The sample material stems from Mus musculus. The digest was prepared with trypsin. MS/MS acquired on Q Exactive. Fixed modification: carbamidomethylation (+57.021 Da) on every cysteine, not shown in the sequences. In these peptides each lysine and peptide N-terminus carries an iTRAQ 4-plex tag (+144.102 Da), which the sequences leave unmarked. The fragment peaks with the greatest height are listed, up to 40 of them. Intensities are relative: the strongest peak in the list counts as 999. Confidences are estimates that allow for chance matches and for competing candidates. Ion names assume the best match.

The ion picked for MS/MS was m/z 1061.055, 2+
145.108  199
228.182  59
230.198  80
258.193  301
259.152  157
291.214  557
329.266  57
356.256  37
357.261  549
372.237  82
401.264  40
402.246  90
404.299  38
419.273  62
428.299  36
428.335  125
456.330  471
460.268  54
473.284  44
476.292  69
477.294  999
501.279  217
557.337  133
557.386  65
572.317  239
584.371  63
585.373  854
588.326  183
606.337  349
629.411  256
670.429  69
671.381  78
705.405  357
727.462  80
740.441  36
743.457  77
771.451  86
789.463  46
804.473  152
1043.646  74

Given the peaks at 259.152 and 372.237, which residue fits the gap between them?
A gap of 113.085 fits leucine or isoleucine (L/I), residue mass 113.084.

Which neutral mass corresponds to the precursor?
With 1.00728 as the proton mass, (m/z − 1.00728) × 2 = 2120.095 Da.

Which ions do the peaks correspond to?
291.214 -> y1 | 419.273 -> y2 | 629.411 -> y4 | 259.152 -> b1 | 372.237 -> b2 | 501.279 -> b3 | 572.317 -> b4 | 671.381 -> b5 | 401.264 -> y2-H2O | 402.246 -> y2-NH3 | 740.441 -> y5-H2O | 473.284 -> a3 | 145.108 -> intact tag

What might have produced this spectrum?
NLEAVQTDFSNEPLQK, 99%

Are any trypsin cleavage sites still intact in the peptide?
There are none.

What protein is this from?
Guanine nucleotide-exchange factor SEC12 (Preb, Q9WUQ2), residues 143 to 158.

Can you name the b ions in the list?
b1, b2, b3, b4 and b5.

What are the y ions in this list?
y1, y2 and y4.